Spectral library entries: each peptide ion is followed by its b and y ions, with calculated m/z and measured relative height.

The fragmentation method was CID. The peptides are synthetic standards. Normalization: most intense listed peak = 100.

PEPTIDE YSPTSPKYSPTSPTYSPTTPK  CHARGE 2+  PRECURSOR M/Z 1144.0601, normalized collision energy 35
345.213 | 2 y3
449.203 | 2 b4
536.235 | 2 b5
543.314 | 16 y5
630.346 | 12 y6
747.859 | 2 b14++
761.383 | 16 b7
763.872 | 2 y14++
793.409 | 3 y7
827.920 | 2 y15++
876.446 | 48 y16++
894.457 | 1 y8
919.962 | 13 y17++
921.433 | 4 b17++
924.446 | 15 b8
991.509 | 24 y9
1011.478 | 25 b9
1019.012 | 100 y19++
1022.481 | 3 b19++
1062.528 | 9 y20++
1078.542 | 9 y10
1108.531 | 1 b10
1179.589 | 3 y11
1209.579 | 8 b11
1276.642 | 55 y12
1296.611 | 9 b12
1363.674 | 51 y13
1494.711 | 5 b14
1526.737 | 26 y14
1654.832 | 3 y15
1657.774 | 6 b15
1744.807 | 10 b16
1751.885 | 22 y16
1838.917 | 2 y17
1942.907 | 2 b18

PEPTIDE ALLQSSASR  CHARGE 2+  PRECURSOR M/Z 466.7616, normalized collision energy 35
175.119 | 3 y1
185.128 | 32 b2
254.130 | 2 y5++
262.151 | 12 y2
298.213 | 30 b3
318.159 | 3 y6++
333.188 | 14 y3
374.701 | 100 y7++
420.220 | 22 y4
426.271 | 24 b4
431.243 | 6 y8++
507.252 | 72 y5
513.303 | 10 b5
600.335 | 6 b6
635.311 | 74 y6
671.372 | 4 b7
748.395 | 56 y7
758.404 | 3 b8

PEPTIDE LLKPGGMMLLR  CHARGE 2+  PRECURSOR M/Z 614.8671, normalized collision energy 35
227.175 | 1 b2
355.270 | 2 b3
437.736 | 2 y8++
501.783 | 42 y9++
558.325 | 2 y10++
720.390 | 1 y6
777.411 | 3 y7
874.464 | 100 y8
1002.559 | 3 y9

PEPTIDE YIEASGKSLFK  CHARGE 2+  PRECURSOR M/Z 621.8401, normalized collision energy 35
277.155 | 19 b2
294.181 | 6 y2
383.727 | 2 y7++
406.197 | 9 b3
407.265 | 4 y3
418.711 | 6 b8++
419.245 | 5 y8++
475.253 | 39 b9++
477.234 | 5 b4
483.766 | 39 y9++
494.297 | 11 y4
540.308 | 13 y10++
548.787 | 2 b10++
564.266 | 6 b5
679.414 | 21 y6
749.383 | 4 b7
766.446 | 36 y7
836.415 | 3 b8
837.483 | 48 y8
949.499 | 11 b9
966.525 | 100 y9
1079.609 | 3 y10
1096.567 | 20 b10

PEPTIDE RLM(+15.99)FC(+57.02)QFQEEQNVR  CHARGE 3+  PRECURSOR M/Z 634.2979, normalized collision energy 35
258.648 | 3 y4++
270.192 | 2 b2
274.187 | 11 y2
323.169 | 2 y5++
362.667 | 8 b5++
387.691 | 7 y6++
388.230 | 27 y3
417.228 | 17 b3
426.696 | 19 b6++
451.720 | 20 y7++
500.231 | 92 b7++
516.289 | 45 y4
525.254 | 21 y8++
564.296 | 100 b4
589.283 | 8 y9++
628.781 | 11 b9++
645.331 | 48 y5
669.299 | 7 y10++
693.302 | 51 b10++
724.327 | 12 b5
742.833 | 7 y11++
757.332 | 41 b11++
774.374 | 78 y6
814.353 | 30 b12++
816.351 | 4 y12++
852.385 | 47 b6
863.887 | 84 b13++
902.433 | 44 y7
999.454 | 24 b7
1049.501 | 11 y8
1127.512 | 9 b8
1177.560 | 1 y9
1256.555 | 2 b9

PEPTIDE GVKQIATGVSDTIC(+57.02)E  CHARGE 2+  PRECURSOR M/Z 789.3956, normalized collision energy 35
308.091 | 45 y2
413.251 | 10 b4
421.175 | 4 y3
471.274 | 2 b10++
522.223 | 7 y4
526.335 | 36 b5
579.312 | 9 b12++
597.372 | 43 b6
635.854 | 13 b13++
637.250 | 16 y5
698.420 | 69 b7
711.351 | 31 y13++
715.869 | 35 b14++
724.282 | 97 y6
755.441 | 14 b8
760.885 | 40 y14++
823.350 | 11 y7
854.509 | 100 b9
880.372 | 53 y8
941.541 | 19 b10
981.419 | 56 y9
1052.456 | 62 y10
1056.568 | 20 b11
1157.616 | 10 b12
1165.541 | 20 y11
1270.700 | 68 b13
1293.599 | 7 y12
1421.694 | 2 y13

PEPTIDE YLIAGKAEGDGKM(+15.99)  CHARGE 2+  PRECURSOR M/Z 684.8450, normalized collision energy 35
277.155 | 33 b2
294.148 | 3 y2
351.170 | 24 y3
390.239 | 16 b3
423.740 | 1 b8++
426.200 | 1 y8++
454.711 | 4 y9++
461.276 | 7 b4
466.197 | 3 y4
490.229 | 16 y10++
509.764 | 3 b10++
518.297 | 3 b5
523.218 | 20 y5
538.275 | 9 b11++
546.771 | 66 y11++
602.322 | 15 b12++
603.313 | 16 y12++
646.392 | 12 b6
652.261 | 100 y6
717.429 | 12 b7
723.298 | 26 y7
846.472 | 20 b8
851.393 | 10 y8
903.493 | 6 b9
908.414 | 55 y9
979.451 | 51 y10
1018.520 | 44 b10
1075.542 | 8 b11
1092.535 | 21 y11
1203.637 | 21 b12

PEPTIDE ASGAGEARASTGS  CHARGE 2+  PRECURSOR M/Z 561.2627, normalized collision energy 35
264.119 | 1 y3
287.135 | 3 b4
344.156 | 3 b5
386.191 | 3 b9++
418.199 | 2 y9++
422.188 | 2 y5
429.707 | 2 b10++
453.717 | 7 y10++
473.199 | 21 b6
480.231 | 4 b11++
482.228 | 44 y11++
508.741 | 44 b12++
525.744 | 44 y12++
544.236 | 100 b7
578.289 | 28 y6
649.326 | 20 y7
700.337 | 17 b8
771.374 | 7 b9
778.369 | 11 y8
835.390 | 39 y9
858.406 | 19 b10
906.428 | 3 y10
959.454 | 9 b11
963.449 | 7 y11
1016.476 | 1 b12

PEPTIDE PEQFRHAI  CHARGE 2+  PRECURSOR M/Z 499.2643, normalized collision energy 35
203.139 | 4 y2
227.103 | 17 b2
322.187 | 2 y5++
329.669 | 2 b5++
340.198 | 8 y3
355.161 | 12 b3
386.217 | 9 y6++
398.198 | 27 b6++
433.717 | 100 b7++
450.738 | 14 y7++
643.367 | 21 y5
658.331 | 13 b5
771.426 | 39 y6
795.390 | 11 b6
866.427 | 2 b7
900.469 | 6 y7

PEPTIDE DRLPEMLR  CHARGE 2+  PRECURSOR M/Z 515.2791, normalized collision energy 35
175.119 | 10 y1
272.135 | 5 b2
288.203 | 3 y2
323.173 | 2 y5++
379.715 | 1 y6++
385.219 | 4 b3
419.243 | 9 y3
428.223 | 5 b7++
457.766 | 100 y7++
482.272 | 17 b4
548.286 | 3 y4
611.315 | 8 b5
645.339 | 13 y5
742.355 | 7 b6
758.423 | 8 y6
855.439 | 10 b7

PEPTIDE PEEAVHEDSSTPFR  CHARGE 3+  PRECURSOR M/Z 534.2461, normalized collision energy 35
175.119 | 12 y1
210.124 | 2 y3++
227.103 | 21 b2
322.187 | 2 y2
332.158 | 35 b6++
356.145 | 12 b3
396.680 | 21 b7++
405.193 | 7 y7++
419.240 | 35 y3
427.182 | 5 b4
454.193 | 37 b8++
469.714 | 7 y8++
497.709 | 19 b9++
520.288 | 19 y4
526.251 | 56 b5
538.244 | 9 y9++
591.749 | 23 b11++
607.320 | 23 y5
623.297 | 26 y11++
640.276 | 2 b12++
663.310 | 14 b6
687.818 | 100 y12++
694.352 | 42 y6
713.810 | 2 b13++
752.339 | 70 y13++
792.352 | 5 b7
809.379 | 28 y7
938.421 | 26 y8
1075.480 | 2 y9

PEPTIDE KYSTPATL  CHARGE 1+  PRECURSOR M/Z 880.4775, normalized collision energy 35
292.166 | 4 b2
304.187 | 2 y3
379.198 | 4 b3
401.239 | 84 y4
480.245 | 72 b4
502.287 | 43 y5
577.298 | 2 b5
589.319 | 10 y6
648.335 | 37 b6
749.383 | 100 b7
752.383 | 23 y7